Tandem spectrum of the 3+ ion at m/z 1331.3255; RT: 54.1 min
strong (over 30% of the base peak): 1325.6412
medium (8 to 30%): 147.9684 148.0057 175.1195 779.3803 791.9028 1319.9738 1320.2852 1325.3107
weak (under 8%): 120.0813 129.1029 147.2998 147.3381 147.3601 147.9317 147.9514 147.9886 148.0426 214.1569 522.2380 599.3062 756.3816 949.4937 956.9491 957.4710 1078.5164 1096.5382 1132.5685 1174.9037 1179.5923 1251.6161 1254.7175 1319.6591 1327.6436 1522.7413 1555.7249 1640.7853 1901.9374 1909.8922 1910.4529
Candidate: QILDELGIGGERLEMFFMSGADAGKFTEAVKEMTDR [very likely]
PTMs: none; Molecular formula: C173H275N45O57S3; Theoretical neutral mass: 3990.9166 Da; Precursor error: +9.5 ppm; Share of listed intensity explained: 59%; Bonds covered: 11 of 35; Neutral mass: 3990.955 Da
Labelled peaks: [(175.1195, "y1"), (522.2380, "y4"), (779.3803, "y6"), (949.4937, "y8"), (1078.5164, "y9"), (756.3816, "y13 2+"), (791.9028, "y14 2+"), (956.9491, "y18 2+"), (1555.7249, "y28 2+"), (1640.7853, "y30 2+"), (599.3062, "b5"), (214.1569, "a2"), (1325.3107, "prec-H2O 3+"), (1325.6412, "prec-NH3 3+"), (120.0813, "Imm-F")]

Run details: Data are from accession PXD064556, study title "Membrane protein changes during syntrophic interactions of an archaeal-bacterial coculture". The study covers Nitratidesulfovibrio vulgaris str. Hildenborough and Methanococcus maripaludis S2. Peptides were produced with trypsin as the protease. Peptides were fragmented with HCD and the spectra were recorded on Orbitrap Exploris 480.